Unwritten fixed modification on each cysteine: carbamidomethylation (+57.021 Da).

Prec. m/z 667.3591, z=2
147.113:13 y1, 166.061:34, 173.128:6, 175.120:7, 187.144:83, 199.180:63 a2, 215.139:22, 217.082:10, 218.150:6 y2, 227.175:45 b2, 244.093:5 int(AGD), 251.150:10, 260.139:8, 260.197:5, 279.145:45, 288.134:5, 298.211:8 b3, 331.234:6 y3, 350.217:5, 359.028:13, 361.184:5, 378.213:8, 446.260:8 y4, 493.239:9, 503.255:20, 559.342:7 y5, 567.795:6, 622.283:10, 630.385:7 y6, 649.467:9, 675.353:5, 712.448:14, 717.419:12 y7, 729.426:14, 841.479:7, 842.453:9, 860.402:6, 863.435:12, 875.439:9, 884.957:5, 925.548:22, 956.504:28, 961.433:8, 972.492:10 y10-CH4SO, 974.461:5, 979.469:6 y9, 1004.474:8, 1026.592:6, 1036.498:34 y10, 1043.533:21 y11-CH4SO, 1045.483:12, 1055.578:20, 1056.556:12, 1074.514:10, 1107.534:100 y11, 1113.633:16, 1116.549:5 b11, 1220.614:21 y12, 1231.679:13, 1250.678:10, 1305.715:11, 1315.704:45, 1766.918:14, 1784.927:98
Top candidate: ILAGDM(ox)SALDLAK
Match confidence: very likely
Runners-up: none
PTMs: oxidation on M6; Molecular formula: C57H100N14O20S; Mass error: +5.8 ppm; Explained intensity: 34%; Bond coverage: 11 of 12; Observed mass: 1332.704 Da; Order taken from the database: D5-M6

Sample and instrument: Source organism: Arabidopsis thaliana. Recorded for this sample: strain: Col-0; material: root; treatment: biotin 150 µM, 1 h; extract: streptavidin pull-down of biotinylated proteins. The sample was digested using trypsin. These spectra were measured on Q Exactive HF. Fragments with a clear isotope pattern were recalculated as singly charged ions.